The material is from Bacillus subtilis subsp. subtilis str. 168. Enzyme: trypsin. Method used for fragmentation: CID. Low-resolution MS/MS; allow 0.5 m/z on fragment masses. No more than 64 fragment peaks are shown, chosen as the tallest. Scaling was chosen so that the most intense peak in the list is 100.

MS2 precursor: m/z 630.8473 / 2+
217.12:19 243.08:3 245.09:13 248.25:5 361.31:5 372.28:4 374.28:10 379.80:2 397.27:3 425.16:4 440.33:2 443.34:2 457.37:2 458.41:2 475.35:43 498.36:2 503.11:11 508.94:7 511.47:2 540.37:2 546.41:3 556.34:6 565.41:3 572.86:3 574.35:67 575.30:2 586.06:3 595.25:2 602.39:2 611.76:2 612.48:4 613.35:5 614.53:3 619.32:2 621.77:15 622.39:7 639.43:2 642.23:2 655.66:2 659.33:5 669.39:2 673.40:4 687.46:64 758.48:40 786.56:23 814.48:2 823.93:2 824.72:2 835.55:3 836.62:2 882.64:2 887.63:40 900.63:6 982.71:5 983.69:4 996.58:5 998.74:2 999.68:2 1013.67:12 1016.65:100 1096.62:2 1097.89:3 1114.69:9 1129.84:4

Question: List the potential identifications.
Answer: MIEEAIVNLTK
Probability: 99%
Lower-ranked matches: none in contention

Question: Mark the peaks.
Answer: 1016.65 -> y9 | 574.35 -> y5 or b5 | 687.46 -> y6 or b6 | 475.35 -> y4 | 758.48 -> y7 | 887.63 -> y8 | 786.56 -> b7 | 217.12 -> a2 | 621.77 -> parent-H2O++ | 245.09 -> b2 | 1013.67 -> b9 | 503.11 -> b4 | 374.28 -> b3 | 1114.69 -> b10 | 508.94 -> y9++ | 900.63 -> b8 | 248.25 -> y2 | 996.58 -> b9-NH3 | 361.31 -> y3 | 1129.84 -> y10 | 565.41 -> y10++ | 546.41 -> a5 | 1096.62 -> b10-H2O | 669.39 -> b6-H2O | 999.68 -> y9-NH3

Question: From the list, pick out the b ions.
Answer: b2, b3, b4, b7, b8, b9 and b10.

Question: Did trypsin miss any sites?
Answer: No.

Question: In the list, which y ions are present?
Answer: y2, y3, y4, y7, y8, y9 and y10.

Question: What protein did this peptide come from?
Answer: Uncharacterized isochorismatase family protein PncA (pncA, O32091), residues 29 to 39.